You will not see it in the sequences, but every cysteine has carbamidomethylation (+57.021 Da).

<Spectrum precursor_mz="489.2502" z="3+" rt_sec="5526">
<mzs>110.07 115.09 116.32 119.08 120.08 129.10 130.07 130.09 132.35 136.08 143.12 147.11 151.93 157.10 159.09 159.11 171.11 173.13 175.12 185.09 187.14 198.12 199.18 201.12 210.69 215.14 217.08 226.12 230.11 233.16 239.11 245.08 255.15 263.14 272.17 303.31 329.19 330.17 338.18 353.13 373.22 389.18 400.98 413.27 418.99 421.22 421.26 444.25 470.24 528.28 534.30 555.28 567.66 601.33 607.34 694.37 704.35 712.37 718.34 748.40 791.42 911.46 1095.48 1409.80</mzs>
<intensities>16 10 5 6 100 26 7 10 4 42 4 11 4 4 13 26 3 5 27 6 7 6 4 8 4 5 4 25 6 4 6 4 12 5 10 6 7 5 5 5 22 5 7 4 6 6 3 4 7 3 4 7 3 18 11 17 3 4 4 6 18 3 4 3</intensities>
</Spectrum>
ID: ITDPQYFLDTPR 99%
Calculated mass: 1464.7249 Da
Precursor error: +2.6 ppm
Share of listed intensity explained: 49%
Cleavages seen: 8 of 11
Protein's organism: Mus musculus
Stretches of unproven order: I1-T2, P4-Q5, L8-D9
Matched peaks: imm(F) (120.08); imm(Y) (136.08); y1 (175.12); a2 (187.14); internal PQ-CO (198.12); b2 (215.14); internal TD (217.08); internal PQ (226.12); y2-NH3 (255.15); y2 (272.17); b3 (330.17); y3 (373.22); internal PQY (389.18); y4-H2O (470.24); b5 (555.28); y5 (601.33); b6 (718.34); y6 (748.40); y7 (911.46)
Likely co-fragmented peptide: SVPSWFVR [z=2] - y3 (421.26); y4 (607.34); y5 (694.37); y6 (791.42)

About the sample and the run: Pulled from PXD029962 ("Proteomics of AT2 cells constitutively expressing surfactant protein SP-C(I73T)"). Taxon: Mus musculus. Conditions of this sample: strain: C57BL/6J; material: isolated lung alveolar type 2 cells; genotype: wild type (WT/CreERT). Proteins were cut into peptides with trypsin. Spectra from Q Exactive HF, fragmentation method HCD.